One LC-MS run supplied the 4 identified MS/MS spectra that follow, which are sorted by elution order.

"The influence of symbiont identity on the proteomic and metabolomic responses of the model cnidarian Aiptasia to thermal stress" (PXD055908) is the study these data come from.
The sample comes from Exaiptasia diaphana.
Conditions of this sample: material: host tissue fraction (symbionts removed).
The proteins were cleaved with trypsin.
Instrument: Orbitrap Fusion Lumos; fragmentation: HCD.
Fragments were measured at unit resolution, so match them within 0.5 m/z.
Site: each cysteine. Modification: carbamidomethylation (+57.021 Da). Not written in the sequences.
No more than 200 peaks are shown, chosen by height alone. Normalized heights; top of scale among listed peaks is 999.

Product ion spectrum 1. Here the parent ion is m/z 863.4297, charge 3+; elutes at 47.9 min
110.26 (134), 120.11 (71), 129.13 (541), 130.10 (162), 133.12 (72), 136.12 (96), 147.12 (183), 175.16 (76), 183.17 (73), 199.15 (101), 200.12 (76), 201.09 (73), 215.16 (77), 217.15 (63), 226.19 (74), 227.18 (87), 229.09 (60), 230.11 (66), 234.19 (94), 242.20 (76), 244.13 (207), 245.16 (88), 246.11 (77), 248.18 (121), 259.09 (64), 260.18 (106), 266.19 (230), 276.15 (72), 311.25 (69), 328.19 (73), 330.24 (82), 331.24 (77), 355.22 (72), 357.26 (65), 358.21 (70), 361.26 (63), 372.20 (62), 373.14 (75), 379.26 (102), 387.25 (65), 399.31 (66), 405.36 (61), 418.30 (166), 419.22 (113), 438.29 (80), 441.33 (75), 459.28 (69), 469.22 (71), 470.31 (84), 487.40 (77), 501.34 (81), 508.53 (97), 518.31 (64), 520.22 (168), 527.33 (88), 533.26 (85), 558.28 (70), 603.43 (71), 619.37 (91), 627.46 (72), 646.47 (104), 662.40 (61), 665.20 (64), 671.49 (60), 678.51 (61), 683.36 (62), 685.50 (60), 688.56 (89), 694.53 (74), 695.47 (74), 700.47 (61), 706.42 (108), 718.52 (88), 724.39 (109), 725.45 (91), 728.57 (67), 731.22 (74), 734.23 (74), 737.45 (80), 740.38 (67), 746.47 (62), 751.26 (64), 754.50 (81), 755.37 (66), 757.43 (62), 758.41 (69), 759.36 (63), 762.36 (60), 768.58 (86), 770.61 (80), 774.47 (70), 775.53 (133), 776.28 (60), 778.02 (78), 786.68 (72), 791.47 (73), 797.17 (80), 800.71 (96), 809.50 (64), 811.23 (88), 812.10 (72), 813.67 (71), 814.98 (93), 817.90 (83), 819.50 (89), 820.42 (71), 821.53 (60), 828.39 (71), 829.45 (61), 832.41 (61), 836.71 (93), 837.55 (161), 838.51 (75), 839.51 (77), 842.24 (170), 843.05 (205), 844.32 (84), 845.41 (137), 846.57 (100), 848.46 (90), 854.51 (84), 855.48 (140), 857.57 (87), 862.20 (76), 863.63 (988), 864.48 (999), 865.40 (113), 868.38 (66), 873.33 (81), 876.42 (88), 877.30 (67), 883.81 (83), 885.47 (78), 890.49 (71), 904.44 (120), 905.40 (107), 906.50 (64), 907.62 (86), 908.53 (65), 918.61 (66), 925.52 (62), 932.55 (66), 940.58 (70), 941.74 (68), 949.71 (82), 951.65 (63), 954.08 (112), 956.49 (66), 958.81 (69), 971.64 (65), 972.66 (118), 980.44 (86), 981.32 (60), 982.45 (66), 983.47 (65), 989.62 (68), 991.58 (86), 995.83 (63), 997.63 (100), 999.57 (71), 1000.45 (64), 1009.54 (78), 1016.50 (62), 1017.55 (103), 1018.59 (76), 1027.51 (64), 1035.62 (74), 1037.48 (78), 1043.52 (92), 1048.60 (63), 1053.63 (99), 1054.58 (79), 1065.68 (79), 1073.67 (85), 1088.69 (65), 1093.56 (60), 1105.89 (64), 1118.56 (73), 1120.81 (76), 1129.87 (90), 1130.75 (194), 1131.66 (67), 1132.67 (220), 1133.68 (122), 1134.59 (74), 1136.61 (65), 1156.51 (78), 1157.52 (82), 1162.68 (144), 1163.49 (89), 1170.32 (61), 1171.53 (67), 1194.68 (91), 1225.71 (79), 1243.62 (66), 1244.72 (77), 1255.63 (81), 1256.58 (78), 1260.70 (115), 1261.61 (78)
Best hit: HKLESEISEM(ox)KQDIEELDSALK
How sure: firm
Modified residues: oxidation on M10; Neutral mass: 2587.267 Da; Residues whose order the peaks leave open: H1-K2, E4-S5, S8-E9, M10-K11
Explained peaks: y1-H2O = 129.13, b2 = 266.19, y10 = 1132.67, b14++ = 843.05, y1 = 147.12, y4 = 418.30, b7 = 837.55, y7 = 775.53, y10 13C = 1133.68, b2-H2O = 248.18, y8 = 904.44, y11 = 1260.70, b6 = 724.39, b6-H2O = 706.42, y2 = 260.18, y6 = 646.47, y9 = 1017.55, b3 = 379.26, y17++ = 997.63, b9 = 1053.63, b7-H2O = 819.50, y15++ = 876.42, y13++ = 768.58, y5 = 533.26, b9 13C = 1054.58, y11 13C = 1261.61, y3 = 331.24, y9 13C = 1018.59, b7 13C = 838.51, b3-H2O = 361.26

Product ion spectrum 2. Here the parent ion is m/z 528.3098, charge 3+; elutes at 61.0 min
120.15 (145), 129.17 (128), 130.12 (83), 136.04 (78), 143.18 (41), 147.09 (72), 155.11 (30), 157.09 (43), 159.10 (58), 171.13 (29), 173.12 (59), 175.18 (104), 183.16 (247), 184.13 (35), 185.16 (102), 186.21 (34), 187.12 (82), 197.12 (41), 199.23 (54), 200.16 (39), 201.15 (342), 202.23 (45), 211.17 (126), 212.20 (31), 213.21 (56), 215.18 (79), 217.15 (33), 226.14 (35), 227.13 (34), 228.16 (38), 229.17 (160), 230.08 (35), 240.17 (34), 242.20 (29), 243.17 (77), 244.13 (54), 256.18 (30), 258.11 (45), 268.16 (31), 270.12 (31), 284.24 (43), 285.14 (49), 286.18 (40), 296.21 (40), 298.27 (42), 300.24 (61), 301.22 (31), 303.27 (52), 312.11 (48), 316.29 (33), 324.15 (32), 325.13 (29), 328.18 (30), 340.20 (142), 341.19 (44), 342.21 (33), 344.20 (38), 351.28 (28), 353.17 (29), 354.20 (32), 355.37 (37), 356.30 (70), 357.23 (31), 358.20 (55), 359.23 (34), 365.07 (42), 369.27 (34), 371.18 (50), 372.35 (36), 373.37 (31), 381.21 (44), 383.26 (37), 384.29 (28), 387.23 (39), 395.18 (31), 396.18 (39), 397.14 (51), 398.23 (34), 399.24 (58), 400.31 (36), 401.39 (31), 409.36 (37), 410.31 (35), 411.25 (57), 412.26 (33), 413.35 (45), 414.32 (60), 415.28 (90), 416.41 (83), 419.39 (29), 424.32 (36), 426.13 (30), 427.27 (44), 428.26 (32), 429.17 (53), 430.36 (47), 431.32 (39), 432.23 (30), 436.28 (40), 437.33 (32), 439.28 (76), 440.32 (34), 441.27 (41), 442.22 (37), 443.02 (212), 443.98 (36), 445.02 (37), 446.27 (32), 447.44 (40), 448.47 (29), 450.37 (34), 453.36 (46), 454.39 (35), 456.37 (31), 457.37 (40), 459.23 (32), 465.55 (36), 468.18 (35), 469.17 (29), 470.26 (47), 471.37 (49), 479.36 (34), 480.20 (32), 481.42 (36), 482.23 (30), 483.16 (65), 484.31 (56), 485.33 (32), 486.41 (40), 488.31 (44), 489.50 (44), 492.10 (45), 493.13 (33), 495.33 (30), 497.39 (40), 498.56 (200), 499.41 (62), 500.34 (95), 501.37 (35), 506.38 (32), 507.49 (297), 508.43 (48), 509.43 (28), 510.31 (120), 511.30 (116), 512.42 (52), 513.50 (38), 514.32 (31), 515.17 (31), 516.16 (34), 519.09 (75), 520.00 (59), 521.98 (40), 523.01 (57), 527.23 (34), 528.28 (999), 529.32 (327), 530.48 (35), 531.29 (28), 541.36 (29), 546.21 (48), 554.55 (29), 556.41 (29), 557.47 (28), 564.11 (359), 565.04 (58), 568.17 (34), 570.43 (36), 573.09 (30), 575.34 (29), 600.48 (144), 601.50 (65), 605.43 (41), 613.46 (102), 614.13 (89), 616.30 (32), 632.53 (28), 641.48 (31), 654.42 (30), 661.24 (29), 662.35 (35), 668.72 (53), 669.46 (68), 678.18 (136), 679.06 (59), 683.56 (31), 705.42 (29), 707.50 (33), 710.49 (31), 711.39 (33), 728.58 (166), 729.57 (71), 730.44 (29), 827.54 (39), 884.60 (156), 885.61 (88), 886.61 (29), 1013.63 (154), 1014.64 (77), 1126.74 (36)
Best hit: EVEVIEGVQALLKR
How sure: firm
Modified residues: none; Protein: Tektin (A0A913Y4G8); Residues: 139-152; Organism: Exaiptasia diaphana; Neutral mass: 1581.908 Da; Residues whose order the peaks leave open: E1-V2, A10-L12
Explained peaks: y10++ = 564.11, a2 = 201.15, y9++ = 507.49, y8++ = 443.02, y6 = 728.58, b2 = 229.17, y8 = 884.60, y9 = 1013.63, y5 = 600.48, b3-H2O = 340.20, y12++ = 678.18, b2-H2O = 211.17, y1 = 175.18, y11++ = 613.46, y8 13C = 885.61, y9 13C = 1014.64, b4-H2O = 439.28, y6 13C = 729.57, y5 13C = 601.50, y7++ = 414.32, b3 = 358.20, y2 = 303.27, b4 = 457.37, b5 = 570.43, y10 = 1126.74, b11-H2O++ = 575.34

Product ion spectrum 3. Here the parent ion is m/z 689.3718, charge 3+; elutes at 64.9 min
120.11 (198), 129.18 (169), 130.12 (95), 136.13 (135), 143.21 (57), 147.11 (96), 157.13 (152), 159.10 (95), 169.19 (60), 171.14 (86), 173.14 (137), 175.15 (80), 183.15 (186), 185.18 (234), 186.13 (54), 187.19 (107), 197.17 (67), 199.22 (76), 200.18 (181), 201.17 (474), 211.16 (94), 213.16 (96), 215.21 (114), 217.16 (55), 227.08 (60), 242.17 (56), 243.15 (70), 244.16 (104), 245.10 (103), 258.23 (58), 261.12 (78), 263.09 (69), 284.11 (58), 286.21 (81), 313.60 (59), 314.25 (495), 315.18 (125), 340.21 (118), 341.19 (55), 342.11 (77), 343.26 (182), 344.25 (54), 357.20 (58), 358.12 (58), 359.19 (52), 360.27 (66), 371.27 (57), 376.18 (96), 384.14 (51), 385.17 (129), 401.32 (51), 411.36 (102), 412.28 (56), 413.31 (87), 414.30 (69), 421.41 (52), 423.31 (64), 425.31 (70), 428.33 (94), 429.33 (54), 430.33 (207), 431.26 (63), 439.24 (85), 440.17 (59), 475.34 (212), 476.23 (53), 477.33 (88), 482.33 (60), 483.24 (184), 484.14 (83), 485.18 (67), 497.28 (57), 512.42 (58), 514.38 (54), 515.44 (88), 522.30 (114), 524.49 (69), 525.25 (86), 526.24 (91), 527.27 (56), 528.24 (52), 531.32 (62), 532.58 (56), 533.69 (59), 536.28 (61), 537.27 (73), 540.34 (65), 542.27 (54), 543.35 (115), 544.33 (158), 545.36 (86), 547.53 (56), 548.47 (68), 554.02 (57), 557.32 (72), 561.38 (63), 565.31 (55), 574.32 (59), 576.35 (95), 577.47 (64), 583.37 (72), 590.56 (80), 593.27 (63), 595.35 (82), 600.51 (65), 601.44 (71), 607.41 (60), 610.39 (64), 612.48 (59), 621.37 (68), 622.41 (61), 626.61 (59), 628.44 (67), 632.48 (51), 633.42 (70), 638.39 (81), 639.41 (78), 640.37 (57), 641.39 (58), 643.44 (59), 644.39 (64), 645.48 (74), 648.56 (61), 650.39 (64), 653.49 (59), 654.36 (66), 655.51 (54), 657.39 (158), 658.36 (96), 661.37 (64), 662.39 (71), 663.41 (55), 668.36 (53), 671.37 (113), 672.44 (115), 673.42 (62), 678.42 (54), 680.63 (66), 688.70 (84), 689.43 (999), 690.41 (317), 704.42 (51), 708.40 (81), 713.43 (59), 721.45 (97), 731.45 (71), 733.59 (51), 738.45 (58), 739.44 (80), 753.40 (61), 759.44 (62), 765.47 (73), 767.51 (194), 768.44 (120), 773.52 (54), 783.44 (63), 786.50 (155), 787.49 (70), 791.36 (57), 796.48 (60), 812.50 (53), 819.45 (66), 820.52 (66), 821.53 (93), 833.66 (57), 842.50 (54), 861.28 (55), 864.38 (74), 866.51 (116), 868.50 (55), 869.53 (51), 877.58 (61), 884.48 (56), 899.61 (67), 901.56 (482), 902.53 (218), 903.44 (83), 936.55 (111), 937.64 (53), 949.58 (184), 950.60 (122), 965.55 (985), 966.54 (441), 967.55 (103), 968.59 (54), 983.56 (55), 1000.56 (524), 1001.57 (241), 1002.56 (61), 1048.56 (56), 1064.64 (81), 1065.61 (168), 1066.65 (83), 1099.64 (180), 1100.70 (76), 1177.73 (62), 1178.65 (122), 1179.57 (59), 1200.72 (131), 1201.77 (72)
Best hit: LAGDAPLEVTVVDELNSPVK
How sure: firm
Modified residues: none; Neutral mass: 2065.094 Da; Residues whose order the peaks leave open: L1-A2, P18-V19
Explained peaks: y9 = 1000.56, y8 = 901.56, y9 13C = 1001.57, b2 = 185.18, y8 13C = 902.53, y4 = 430.33, b8 = 767.51, b10-H2O = 949.58, y3 = 343.26, y10 = 1099.64, y1-H2O = 129.18, y6 = 657.39, y5 = 544.33, y7 = 786.50, a2 = 157.13, y11 = 1200.72, b10-H2O 13C = 950.60, b9 = 866.51, y1 = 147.11, b5 = 428.33, y4-NH3 = 413.31, b6 = 525.25, b7 = 638.39, a8 = 739.44, y10 13C = 1100.70, y11 13C = 1201.77, y7 13C = 787.49, y4 13C = 431.26, b4 = 357.20, b3 = 242.17

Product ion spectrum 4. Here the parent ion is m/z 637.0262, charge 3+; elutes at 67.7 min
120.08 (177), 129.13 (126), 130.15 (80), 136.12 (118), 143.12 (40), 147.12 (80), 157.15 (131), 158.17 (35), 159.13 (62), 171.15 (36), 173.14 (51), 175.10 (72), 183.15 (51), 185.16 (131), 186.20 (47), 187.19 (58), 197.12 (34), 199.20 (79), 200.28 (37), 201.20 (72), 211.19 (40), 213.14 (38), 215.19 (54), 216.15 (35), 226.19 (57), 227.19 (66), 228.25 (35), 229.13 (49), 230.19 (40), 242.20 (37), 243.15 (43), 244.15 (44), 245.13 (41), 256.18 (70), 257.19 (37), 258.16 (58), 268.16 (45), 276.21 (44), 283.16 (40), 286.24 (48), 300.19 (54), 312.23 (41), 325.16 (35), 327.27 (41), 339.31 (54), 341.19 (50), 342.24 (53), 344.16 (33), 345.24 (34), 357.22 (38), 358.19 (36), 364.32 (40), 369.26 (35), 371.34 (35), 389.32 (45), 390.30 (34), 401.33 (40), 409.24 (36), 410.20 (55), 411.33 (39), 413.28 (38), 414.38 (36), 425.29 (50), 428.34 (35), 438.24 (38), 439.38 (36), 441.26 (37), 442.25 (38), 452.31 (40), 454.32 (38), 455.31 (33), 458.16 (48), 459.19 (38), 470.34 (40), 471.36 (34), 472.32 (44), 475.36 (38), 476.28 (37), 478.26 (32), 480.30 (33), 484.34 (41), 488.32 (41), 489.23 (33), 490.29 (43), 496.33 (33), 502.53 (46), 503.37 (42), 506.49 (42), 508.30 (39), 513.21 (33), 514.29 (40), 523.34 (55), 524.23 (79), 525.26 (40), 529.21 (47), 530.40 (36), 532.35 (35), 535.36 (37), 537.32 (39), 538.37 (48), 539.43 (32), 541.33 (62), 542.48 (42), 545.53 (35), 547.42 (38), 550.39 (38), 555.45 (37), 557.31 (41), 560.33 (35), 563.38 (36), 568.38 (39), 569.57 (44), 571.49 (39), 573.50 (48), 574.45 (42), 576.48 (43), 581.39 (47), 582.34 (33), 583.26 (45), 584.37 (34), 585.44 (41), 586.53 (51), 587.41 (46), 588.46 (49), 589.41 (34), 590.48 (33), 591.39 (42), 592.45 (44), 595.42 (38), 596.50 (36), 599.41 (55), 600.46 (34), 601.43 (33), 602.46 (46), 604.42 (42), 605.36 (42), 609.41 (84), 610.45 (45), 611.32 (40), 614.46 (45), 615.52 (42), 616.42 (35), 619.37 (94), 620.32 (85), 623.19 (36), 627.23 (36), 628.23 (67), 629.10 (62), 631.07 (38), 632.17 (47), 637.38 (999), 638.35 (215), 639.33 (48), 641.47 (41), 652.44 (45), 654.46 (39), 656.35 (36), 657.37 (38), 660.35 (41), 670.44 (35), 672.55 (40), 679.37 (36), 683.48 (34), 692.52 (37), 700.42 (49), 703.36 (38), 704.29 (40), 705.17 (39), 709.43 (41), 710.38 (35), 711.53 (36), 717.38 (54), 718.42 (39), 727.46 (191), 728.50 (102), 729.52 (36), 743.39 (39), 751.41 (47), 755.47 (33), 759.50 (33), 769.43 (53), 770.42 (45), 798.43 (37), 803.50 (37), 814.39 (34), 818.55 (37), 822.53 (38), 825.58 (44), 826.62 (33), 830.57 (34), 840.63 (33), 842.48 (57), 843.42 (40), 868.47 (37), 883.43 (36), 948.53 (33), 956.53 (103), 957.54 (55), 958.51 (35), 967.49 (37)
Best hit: ALALTAIDALNDPQLLEK
How sure: firm
Modified residues: none; Protein: Peptidase M20 domain-containing protein 2 (A0A913XKH7); Residues: 373-390; Organism: Exaiptasia diaphana; Neutral mass: 1908.057 Da; Residues whose order the peaks leave open: A1-L2, P13-L15
Explained peaks: y6 = 727.46, b2 = 185.16, a2 = 157.15, y1-H2O = 129.13, y8 = 956.53, y6 13C = 728.50, y1 = 147.12, b3 = 256.18, y11++ = 628.23, b6 = 541.33, y7 = 842.48, y8 13C = 957.54, b8 = 769.43, y3 = 389.32, y2 = 276.21, b5 = 470.34, y7 13C = 843.42, b7 = 654.46, y9++ = 535.36, b4 = 369.26